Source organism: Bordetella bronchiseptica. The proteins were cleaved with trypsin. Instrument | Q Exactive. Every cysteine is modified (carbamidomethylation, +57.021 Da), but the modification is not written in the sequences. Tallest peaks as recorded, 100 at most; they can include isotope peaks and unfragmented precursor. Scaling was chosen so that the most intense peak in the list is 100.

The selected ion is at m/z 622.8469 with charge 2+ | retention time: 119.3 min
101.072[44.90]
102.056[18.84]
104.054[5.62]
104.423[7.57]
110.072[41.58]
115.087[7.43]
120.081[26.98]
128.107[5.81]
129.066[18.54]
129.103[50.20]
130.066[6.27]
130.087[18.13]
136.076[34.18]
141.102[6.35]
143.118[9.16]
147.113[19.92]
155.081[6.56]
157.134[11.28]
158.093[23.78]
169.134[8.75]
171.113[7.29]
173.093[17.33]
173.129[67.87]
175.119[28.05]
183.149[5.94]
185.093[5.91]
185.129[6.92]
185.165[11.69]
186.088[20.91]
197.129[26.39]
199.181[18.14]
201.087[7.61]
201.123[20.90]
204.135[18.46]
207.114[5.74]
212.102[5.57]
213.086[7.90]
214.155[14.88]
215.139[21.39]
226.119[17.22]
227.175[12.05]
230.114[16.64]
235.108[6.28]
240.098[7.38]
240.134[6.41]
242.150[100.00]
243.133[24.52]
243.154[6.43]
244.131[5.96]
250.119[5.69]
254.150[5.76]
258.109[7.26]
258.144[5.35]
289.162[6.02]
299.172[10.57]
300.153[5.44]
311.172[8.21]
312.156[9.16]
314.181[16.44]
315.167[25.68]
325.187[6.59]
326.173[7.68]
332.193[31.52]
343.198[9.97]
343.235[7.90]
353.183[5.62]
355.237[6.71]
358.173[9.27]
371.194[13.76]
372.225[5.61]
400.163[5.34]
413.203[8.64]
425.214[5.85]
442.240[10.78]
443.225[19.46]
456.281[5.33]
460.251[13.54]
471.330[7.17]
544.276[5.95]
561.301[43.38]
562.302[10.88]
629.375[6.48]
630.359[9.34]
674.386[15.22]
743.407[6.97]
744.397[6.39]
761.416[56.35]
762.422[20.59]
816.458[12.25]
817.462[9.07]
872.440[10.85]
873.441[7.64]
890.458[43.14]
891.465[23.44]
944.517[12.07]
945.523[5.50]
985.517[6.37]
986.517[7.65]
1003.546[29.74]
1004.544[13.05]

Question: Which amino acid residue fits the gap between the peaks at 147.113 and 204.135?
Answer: With a residue mass of 57.021, glycine (G) matches the gap of 57.022.

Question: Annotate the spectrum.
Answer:
147.113 y1+
204.135 y2+
332.193 y3+
460.251 y4+
561.301 y5+
674.386 y6+
761.416 y7+
890.458 y8+
1003.546 y9+
129.066 b2+
242.150 b3+
355.237 b4+
129.103 y1-H2O+
130.087 y1-NH3+
314.181 y3-H2O+
315.167 y3-NH3+
442.240 y4-H2O+
443.225 y4-NH3+
544.276 y5-NH3+
743.407 y7-H2O+
744.397 y7-NH3+
872.440 y8-H2O+
986.517 y9-NH3+
101.072 a2+
214.155 a3+
325.187 int ITQ-H2O
343.198 int ITQ
358.173 int TQQ
102.056 imm E
243.154 b3+ isotope
562.302 y5+ isotope
762.422 y7+ isotope
873.441 y8-H2O+ isotope
891.465 y8+ isotope
1004.544 y9+ isotope

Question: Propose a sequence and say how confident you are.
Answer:
1) GAILESITQQGK | 0.99